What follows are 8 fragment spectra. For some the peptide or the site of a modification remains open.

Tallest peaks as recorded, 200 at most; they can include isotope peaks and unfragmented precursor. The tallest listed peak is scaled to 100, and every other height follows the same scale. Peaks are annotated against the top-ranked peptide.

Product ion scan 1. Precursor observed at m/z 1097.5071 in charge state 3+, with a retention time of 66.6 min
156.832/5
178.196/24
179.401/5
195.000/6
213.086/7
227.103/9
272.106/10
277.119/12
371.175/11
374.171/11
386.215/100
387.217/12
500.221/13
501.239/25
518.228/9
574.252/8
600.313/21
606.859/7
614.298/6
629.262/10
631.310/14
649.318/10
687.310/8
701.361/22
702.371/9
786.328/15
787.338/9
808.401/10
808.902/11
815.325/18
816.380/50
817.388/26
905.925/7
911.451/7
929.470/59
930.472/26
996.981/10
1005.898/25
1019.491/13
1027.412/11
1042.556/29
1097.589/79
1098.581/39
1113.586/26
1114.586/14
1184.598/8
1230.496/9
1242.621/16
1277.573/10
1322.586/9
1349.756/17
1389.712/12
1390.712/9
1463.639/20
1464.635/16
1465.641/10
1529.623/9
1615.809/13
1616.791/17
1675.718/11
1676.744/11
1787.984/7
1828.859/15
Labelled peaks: no assignments
Likeliest peptide: no confident match

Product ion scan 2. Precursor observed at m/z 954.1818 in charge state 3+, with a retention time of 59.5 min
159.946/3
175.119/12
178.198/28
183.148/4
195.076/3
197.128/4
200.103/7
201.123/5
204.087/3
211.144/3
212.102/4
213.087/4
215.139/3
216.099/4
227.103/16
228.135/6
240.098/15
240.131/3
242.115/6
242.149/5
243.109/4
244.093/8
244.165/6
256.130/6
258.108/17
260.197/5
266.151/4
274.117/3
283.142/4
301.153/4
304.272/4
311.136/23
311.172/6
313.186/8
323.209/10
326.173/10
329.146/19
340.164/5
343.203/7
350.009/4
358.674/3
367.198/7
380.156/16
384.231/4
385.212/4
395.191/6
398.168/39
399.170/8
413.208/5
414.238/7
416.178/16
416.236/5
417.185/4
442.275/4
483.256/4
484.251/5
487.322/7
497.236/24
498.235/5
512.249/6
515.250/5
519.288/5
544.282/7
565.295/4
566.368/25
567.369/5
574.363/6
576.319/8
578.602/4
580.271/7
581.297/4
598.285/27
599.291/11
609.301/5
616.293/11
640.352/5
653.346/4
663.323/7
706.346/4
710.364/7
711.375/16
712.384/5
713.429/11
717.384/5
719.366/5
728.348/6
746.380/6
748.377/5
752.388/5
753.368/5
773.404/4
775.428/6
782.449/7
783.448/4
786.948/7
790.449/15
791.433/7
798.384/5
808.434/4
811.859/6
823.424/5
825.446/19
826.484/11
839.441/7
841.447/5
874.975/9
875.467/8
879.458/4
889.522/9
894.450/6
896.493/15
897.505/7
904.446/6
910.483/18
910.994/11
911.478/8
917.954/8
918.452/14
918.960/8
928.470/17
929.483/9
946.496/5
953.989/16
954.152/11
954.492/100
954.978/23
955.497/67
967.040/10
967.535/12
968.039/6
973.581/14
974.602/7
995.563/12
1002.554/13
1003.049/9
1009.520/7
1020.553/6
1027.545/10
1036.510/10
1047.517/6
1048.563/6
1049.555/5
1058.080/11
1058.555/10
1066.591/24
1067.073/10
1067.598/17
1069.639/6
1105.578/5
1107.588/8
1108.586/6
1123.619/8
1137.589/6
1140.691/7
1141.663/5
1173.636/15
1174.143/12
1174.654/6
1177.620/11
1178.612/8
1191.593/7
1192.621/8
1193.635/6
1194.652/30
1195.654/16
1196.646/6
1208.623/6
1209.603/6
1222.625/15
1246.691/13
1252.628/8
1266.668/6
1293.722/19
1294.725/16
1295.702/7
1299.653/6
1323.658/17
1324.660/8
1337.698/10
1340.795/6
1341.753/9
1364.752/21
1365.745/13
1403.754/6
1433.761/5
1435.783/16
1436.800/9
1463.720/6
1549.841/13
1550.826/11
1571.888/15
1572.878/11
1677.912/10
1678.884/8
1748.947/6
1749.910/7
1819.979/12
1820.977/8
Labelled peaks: 260.197 y2 | 487.322 y4 | 244.165 y4(2+) | 574.363 y5 | 782.449 y7 | 896.493 y8 | 995.563 y9 | 1066.591 y10 | 1194.652 y11 | 1293.722 y12 | 1364.752 y13 | 1435.783 y14 | 1549.841 y15 | 775.428 y15(2+) | 1677.912 y16 | 839.441 y16(2+) | 1748.947 y17 | 874.975 y17(2+) | 1819.979 y18 | 910.483 y18(2+) | 967.040 y19(2+) | 1002.554 y20(2+) | 1173.636 y23(2+) | 258.108 b2 | 329.146 b3 | 416.178 b4 | 515.250 b5 | 616.293 b6 | 928.470 b9 | 879.458 y8-17 | 1177.620 y11-17 | 1058.080 y21-17(2+) | 240.098 b2-18 | 311.136 b3-18 | 398.168 b4-18 | 497.236 b5-18 | 598.285 b6-18 | 711.375 b7-18 | 301.153 a3 | 197.128 TL-18 internal | 200.103 QA internal | 201.123 VT internal | 215.139 TL internal | 228.135 VQ internal | 242.149 LQ internal | 243.109 QN internal | 313.186 LQA internal | 399.170 b4-18+i | 417.185 b4+i | 599.291 b6-18+i | 712.384 b7-18+i | 783.448 y7+i | 897.505 y8+i | 967.535 y19(2+)+i | 968.039 y19(2+)+2i | 1003.049 y20(2+)+i | 1067.598 y10+i | 1174.143 y23(2+)+i | 1174.654 y23(2+)+2i | 1195.654 y11+i | 1294.725 y12+i | 1365.745 y13+i | 1820.977 y18+i
Likeliest peptide: [Formyl]-QTASVTLQAIAAQNAAVQAVNAHSNILK
Assignment confidence: 90%
PTMs: formylation on the N-terminus; Matched intensity: 39%; Protein: MICOS complex subunit MIC60 (IMMT, Q16891); Organism: Homo sapiens

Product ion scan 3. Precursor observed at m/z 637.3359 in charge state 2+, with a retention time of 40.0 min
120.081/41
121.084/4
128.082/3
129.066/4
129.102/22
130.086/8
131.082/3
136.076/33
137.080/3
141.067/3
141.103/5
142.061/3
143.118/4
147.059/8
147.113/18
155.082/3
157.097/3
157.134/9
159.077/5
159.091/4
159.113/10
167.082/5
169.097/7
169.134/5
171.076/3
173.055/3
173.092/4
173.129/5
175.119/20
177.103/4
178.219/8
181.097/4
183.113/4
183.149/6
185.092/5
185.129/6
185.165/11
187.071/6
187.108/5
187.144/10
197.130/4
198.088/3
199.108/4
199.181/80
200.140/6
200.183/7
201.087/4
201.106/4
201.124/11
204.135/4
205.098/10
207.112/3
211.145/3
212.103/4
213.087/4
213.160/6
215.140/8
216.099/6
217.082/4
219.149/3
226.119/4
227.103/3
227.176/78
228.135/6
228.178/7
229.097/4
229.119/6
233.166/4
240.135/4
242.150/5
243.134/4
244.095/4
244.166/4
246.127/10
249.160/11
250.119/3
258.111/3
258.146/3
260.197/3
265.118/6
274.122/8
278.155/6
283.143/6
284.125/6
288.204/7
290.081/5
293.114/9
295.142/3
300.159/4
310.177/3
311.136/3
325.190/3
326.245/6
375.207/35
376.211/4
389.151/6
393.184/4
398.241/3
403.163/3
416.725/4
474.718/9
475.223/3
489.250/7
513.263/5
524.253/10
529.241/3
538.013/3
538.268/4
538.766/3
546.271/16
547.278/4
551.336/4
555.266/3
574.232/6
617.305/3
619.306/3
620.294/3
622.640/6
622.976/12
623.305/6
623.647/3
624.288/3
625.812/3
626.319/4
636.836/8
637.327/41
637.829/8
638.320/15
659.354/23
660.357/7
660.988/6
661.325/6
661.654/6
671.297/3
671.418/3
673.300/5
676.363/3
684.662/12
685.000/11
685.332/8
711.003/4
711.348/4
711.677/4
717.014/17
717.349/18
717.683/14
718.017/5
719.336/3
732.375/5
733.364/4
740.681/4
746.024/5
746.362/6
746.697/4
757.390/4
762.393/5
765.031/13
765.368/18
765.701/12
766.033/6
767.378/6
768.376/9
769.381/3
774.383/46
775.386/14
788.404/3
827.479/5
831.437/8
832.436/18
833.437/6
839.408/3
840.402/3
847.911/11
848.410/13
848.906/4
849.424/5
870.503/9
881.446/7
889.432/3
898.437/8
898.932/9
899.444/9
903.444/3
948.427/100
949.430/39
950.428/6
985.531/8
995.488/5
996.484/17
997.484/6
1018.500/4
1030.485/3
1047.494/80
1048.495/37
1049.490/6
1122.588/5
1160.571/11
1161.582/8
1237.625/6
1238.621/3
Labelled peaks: 147.113 y1 | 278.155 y2 | 375.207 y3 | 489.250 y4 | 546.271 y5 | 659.354 y6 | 774.383 y7 | 948.427 y8 | 474.718 y8(2+) | 1047.494 y9 | 524.253 y9(2+) | 227.176 b2 | 326.245 b3 | 129.102 y1-18 | 130.086 y1-17 | 529.241 y5-17 | 199.181 a2 | 185.165 LV-28 internal | 201.124 DL-28 internal | 212.103 NP internal | 213.160 LV internal | 229.119 DL internal | 246.127 VC[Propionamide]-28 internal | 274.122 VC[Propionamide] internal | 290.081 C[Propionamide]D internal | 389.151 VC[Propionamide]D internal | 403.163 C[Propionamide]DL internal | 200.183 a2+i | 228.178 b2+i | 376.211 y3+i | 475.223 y8(2+)+i | 547.278 y5+i | 660.357 y6+i | 775.386 y7+i | 949.430 y8+i | 950.428 y8+2i | 1048.495 y9+i | 1049.490 y9+2i
Likeliest peptide: LLVC[Propionamide]DLGNPMK
Assignment confidence: 90%
PTMs: propionamide on C4; Matched intensity: 42%; Protein: Integrin alpha-5 (ITGA5, P08648); Organism: Homo sapiens

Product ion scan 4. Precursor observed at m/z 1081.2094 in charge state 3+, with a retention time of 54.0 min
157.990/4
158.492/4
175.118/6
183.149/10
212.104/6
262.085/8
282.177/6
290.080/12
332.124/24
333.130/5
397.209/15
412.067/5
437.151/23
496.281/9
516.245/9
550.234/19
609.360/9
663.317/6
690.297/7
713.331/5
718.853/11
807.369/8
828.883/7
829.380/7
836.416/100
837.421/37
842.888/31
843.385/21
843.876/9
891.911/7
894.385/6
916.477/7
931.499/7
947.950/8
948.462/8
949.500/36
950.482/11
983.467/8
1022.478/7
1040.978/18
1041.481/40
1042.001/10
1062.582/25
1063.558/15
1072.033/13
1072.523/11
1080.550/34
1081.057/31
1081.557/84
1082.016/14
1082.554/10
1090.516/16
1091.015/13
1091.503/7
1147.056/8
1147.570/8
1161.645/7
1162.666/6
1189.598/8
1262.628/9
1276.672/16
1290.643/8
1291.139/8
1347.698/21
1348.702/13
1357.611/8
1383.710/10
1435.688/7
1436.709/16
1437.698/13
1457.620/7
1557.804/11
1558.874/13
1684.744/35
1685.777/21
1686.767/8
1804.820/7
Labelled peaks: no assignments
Likeliest peptide: none found

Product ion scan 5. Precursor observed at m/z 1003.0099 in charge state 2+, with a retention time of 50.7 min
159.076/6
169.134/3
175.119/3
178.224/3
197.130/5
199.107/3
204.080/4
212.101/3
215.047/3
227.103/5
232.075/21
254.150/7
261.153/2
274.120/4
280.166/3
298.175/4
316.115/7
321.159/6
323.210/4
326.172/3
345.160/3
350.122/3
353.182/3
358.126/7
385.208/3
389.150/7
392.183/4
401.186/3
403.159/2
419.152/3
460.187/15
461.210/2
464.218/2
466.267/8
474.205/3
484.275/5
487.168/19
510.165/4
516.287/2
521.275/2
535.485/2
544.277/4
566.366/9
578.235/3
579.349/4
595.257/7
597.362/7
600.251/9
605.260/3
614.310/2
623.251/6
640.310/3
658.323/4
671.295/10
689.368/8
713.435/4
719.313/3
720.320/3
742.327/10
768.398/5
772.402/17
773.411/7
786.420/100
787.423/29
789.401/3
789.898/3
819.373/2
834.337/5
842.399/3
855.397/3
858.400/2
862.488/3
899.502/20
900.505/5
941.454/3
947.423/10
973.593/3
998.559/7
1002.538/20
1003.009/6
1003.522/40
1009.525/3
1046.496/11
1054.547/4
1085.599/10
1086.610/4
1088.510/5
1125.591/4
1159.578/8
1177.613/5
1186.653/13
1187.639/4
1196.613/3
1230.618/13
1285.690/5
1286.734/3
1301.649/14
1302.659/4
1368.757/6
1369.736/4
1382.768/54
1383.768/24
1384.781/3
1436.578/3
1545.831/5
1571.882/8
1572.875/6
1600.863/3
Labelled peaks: 321.159 y2 | 521.275 y4 | 689.368 y6 | 786.420 y7 | 899.502 y8 | 998.559 y9 | 1085.599 y10 | 1186.653 y11 | 1382.768 y13 | 1545.831 y14 | 232.075 b2 | 345.160 b3 | 460.187 b4 | 623.251 b5 | 819.373 b7 | 768.398 y7-18 | 1088.510 b10-18 | 204.080 a2 | 595.257 a5 | 1003.009 p(2+) | 159.076 AS internal | 169.134 PV-28 internal | 197.130 PV internal | 274.120 C[Carbamidomethyl]L internal | 280.166 PVT-18 internal | 298.175 PVT internal | 353.182 PPAS internal | 385.208 PVTS internal | 389.150 C[Carbamidomethyl]LD internal | 392.183 LDY internal | 466.267 PPASL internal | 484.275 PVTSV internal | 597.362 PVTSVL internal | 640.310 PPASLC[Propionamide] internal | 787.423 y7+i | 900.505 y8+i | 1086.610 y10+i | 1383.768 y13+i | 1384.781 y13+2i
Likeliest peptide: AC[Carbamidomethyl]LDYPVTSVLPPASLC[Propionamide]K
Assignment confidence: 75%
Runners-up: something unlisted (25%)

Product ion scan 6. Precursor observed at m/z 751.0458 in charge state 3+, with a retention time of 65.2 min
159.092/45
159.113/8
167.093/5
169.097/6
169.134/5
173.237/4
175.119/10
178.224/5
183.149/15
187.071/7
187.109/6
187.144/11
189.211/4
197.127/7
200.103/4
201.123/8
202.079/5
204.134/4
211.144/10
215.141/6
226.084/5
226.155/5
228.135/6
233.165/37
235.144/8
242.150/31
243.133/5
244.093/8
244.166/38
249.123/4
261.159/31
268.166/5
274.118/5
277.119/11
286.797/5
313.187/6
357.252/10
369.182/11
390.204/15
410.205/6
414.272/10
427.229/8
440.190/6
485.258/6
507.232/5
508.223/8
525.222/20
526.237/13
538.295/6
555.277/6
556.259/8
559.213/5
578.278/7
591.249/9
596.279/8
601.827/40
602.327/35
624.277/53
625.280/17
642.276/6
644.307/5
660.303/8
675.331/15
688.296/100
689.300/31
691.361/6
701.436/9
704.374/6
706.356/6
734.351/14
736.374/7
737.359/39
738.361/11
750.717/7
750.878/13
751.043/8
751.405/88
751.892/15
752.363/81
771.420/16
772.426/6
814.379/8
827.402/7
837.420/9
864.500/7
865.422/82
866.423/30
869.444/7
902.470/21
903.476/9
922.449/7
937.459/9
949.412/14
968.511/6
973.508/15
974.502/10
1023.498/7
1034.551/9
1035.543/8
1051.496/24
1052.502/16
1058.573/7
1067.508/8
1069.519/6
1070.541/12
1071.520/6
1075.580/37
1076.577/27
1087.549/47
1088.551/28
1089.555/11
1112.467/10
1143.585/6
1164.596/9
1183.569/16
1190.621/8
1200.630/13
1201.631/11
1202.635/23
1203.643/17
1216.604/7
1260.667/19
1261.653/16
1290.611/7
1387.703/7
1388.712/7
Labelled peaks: 244.166 y2 | 357.252 y3 | 414.272 y4 | 771.420 y7 | 902.470 y8 | 973.508 y9 | 1087.549 y10 | 1200.630 y11 | 624.277 b5 | 737.359 b6 | 369.182 b6(2+) | 865.422 b7 | 1051.496 b8 | 1164.596 b9 | 675.331 b11(2+) | 226.155 y2-18 | 1069.519 y10-18 | 167.093 a1 | 596.279 a5 | 837.420 a7 | 1023.498 a8 | 751.043 p(3+) | 268.166 GLP internal | 159.092 imm(W) | 625.280 b5+i | 738.361 b6+i | 772.426 y7+i | 866.423 b7+i | 903.476 y8+i | 1052.502 b8+i | 1088.551 y10+i | 1089.555 y10+2i | 1201.631 y11+i
Likeliest peptide: H[Carbamidomethyl]TDNVIQWLNAMDEIGLPK
Assignment confidence: 25%
Runners-up: HTD[Carbamidomethyl]NVIQWLNAMDEIGLPK (20%); [Carbamidomethyl]-HTDNVIQWLNAMDEIGLPK (20%); something unlisted (35%)
The doubt is over which residue is modified.

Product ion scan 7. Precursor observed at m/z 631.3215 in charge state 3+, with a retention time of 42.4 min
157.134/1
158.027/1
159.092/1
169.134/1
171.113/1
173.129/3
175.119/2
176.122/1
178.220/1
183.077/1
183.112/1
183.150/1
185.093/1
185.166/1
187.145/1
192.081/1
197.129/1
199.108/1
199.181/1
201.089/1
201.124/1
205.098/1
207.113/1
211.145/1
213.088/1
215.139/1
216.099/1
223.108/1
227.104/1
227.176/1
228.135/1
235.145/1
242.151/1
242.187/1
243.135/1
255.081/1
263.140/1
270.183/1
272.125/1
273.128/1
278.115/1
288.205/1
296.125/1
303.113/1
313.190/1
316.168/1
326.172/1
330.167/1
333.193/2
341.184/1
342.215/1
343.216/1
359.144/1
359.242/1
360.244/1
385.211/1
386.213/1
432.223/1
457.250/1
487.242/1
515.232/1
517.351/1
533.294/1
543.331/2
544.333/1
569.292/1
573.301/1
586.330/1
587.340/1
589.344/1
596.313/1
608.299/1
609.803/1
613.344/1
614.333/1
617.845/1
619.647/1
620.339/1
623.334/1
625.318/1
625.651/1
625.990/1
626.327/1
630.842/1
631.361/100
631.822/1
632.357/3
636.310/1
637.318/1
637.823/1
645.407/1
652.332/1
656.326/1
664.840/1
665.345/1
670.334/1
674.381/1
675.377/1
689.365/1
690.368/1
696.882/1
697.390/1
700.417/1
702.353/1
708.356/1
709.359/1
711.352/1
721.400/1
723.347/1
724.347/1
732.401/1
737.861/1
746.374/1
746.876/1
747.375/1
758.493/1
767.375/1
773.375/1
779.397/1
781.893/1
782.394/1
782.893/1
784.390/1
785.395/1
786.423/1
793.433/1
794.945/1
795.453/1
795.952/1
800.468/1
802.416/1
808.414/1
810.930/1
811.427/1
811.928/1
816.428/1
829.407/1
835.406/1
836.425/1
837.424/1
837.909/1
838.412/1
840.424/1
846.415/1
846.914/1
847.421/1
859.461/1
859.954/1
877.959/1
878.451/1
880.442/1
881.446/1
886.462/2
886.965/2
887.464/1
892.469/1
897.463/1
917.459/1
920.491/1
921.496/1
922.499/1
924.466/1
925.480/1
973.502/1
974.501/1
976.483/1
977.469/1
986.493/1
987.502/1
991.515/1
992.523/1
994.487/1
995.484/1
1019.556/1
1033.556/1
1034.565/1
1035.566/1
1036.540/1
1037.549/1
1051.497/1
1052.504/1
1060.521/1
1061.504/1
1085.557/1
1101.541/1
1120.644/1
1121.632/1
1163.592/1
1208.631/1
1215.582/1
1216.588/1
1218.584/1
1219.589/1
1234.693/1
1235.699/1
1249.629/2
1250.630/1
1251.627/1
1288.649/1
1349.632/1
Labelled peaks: 333.193 y2 | 543.331 y4 | 674.381 y5 | 837.424 y6 | 924.466 y7 | 1037.549 y8 | 1249.629 y10 | 625.318 y10(2+) | 689.365 y11(2+) | 810.930 y14(2+) | 859.461 y15(2+) | 359.144 b3 | 515.232 b5 | 1218.584 b11 | 609.803 b11(2+) | 1349.632 b12 | 316.168 y2-17 | 1019.556 y8-18 | 802.416 y14-17(2+) | 723.347 b7-17 | 326.172 PDL internal | 341.184 KPD internal | 159.092 imm(W) | 544.333 y4+i | 724.347 b7-17+i | 811.427 y14(2+)+i | 811.928 y14(2+)+2i | 1219.589 b11+i | 1250.630 y10+i | 1251.627 y10+2i
Likeliest peptide: C[Propionamide]PSGVKPDLSYMPIWK
Assignment confidence: 90%
PTMs: propionamide on C1; Matched intensity: 9%; Protein: Receptor tyrosine-protein kinase erbB-2 (ERBB2, P04626); Organism: Homo sapiens
Another precursor seems to contribute: SLEAYLNQHLSGFGAER, charge 3, m/z 631.31; its peaks: 175.119 y1 | 201.124 b2 | 330.167 b3 | 432.223 y4 | 636.310 y6 | 836.425 y8 | 1101.541 y10 | 1215.582 y11

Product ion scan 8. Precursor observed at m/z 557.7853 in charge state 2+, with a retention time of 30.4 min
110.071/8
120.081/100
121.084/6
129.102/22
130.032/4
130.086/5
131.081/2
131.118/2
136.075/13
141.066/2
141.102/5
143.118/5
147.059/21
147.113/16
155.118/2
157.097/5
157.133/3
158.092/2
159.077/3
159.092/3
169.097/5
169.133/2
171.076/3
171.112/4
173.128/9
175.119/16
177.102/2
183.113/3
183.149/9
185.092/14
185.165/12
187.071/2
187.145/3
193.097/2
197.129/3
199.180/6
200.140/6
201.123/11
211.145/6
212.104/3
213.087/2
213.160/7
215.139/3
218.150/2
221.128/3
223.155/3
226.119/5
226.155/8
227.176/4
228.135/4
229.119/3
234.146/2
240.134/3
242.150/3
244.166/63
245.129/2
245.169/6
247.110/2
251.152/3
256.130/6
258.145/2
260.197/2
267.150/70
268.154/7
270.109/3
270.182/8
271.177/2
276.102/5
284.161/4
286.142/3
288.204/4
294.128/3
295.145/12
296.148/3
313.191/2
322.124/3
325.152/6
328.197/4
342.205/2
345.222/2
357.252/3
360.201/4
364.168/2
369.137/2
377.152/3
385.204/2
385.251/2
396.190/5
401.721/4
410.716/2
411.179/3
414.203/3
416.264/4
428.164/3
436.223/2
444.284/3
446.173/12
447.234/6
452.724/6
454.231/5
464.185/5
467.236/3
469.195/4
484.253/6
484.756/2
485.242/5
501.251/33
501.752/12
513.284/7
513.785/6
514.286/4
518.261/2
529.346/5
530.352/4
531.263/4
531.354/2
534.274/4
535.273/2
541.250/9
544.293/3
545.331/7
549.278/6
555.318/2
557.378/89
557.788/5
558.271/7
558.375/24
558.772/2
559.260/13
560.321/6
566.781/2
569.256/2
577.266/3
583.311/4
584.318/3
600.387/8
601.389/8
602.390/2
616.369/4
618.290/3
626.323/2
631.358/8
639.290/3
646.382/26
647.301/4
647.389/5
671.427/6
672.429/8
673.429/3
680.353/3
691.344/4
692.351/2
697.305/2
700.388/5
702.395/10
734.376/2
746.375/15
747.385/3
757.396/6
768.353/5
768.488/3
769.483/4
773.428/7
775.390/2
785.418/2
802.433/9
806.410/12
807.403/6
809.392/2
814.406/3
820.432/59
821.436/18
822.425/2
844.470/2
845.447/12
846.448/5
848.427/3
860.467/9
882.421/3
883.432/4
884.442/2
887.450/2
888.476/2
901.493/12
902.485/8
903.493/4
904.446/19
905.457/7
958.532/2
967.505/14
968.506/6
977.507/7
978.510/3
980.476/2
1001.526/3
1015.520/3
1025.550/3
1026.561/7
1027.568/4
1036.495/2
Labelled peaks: 147.113 y1 | 244.166 y2 | 357.252 y3 | 444.284 y4 | 545.331 y5 | 646.382 y6 | 820.432 y7 | 410.716 y7(2+) | 967.505 y8 | 484.253 y8(2+) | 295.145 b2 | 469.195 b3 | 129.102 y1-18 | 130.086 y1-17 | 226.155 y2-18 | 802.433 y7-18 | 267.150 a2 | 549.278 p-17(2+) | 557.788 p(2+) | 377.152 C[Propionamide]TT internal | 464.185 C[Propionamide]TTS internal | 120.081 imm(F) | 121.084 imm(F)+i | 245.169 y2+i | 268.154 a2+i | 296.148 b2+i | 484.756 y8(2+)+i | 647.389 y6+i | 821.436 y7+i | 968.506 y8+i
Likeliest peptide: FFC[Propionamide]TTSIPK
Assignment confidence: 90%
PTMs: propionamide on C3; Matched intensity: 35%; Protein: C2 domain-containing protein 5 (C2CD5, Q86YS7); Organism: Homo sapiens

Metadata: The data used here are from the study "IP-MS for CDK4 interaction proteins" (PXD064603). The biological source of the sample is Homo sapiens. Flag immunoprecipitation-mass spectrometry was used to find proteins that interact with CDK4, seeking deubiquitinases that control CDK4 stability. HEK-293T cells were transfected with Flag-tagged CDK4 or an empty Flag vector and the anti-Flag pull-downs were compared. Conditions of this sample: strain: HEK-293T; material: cells; genotype: Flag-CDK4 overexpression; treatment: anti-Flag immunoprecipitation; time: 48 h after transfection; extract: Flag M2-agarose pull-down, SDS-PAGE. Protein cleavage by trypsin. Spectra were recorded on Orbitrap Fusion Lumos using HCD fragmentation.